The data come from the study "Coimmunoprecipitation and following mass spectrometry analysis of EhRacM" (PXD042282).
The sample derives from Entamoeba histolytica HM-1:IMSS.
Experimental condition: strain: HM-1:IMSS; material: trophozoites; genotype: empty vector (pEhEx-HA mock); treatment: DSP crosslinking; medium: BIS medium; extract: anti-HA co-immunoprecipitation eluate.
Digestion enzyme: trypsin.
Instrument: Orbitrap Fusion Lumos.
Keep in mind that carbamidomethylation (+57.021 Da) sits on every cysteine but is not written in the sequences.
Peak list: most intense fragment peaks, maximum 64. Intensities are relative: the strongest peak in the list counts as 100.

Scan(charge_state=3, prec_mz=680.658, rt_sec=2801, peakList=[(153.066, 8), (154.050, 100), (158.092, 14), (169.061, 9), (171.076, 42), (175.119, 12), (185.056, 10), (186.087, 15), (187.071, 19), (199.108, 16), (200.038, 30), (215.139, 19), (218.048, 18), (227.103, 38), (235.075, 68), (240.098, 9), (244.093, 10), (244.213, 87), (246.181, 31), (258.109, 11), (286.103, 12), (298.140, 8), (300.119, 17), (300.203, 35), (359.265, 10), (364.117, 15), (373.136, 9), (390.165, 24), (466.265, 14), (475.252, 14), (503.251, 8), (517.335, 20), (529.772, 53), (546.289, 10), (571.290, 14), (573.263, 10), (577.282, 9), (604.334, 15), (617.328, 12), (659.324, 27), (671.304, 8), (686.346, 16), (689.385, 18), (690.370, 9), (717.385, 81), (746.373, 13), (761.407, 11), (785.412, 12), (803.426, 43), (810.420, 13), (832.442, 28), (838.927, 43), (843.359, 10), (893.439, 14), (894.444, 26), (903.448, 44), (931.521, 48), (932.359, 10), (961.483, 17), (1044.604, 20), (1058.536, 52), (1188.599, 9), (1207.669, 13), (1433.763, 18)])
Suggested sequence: SM[Oxidation]EGGEPEYIKNGDSALVK
Est. probability: 0.99
Formula: C86H138N22O33S | Monoisotopic mass: 2038.9517 Da | Share of listed intensity explained: 47% | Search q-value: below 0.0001 | Order taken from the database: S1-M2, G5-E6, P7-E8, G13-D14, S15-A16, V18-K19
Fragment ions:
  246.181 y2
  359.265 y3
  517.335 y5
  689.385 y7
  803.426 y8
  931.521 y9
  466.265 y9 2+
  1044.604 y10
  1207.669 y11
  604.334 y11 2+
  1433.763 y13
  717.385 y13 2+
  810.420 y15 2+
  838.927 y16 2+
  903.448 y17 2+
  235.075 b2
  364.117 b3
  785.412 y8-H2O
  894.444 y17-H2O 2+
  171.076 b2-CH4SO
  300.119 b3-CH4SO
  932.359 b9-CH4SO
  659.324 prec-CH4SO 3+
  244.093 EGG internal
  373.136 EGGE internal
  390.165 PEY internal
  503.251 PEYI internal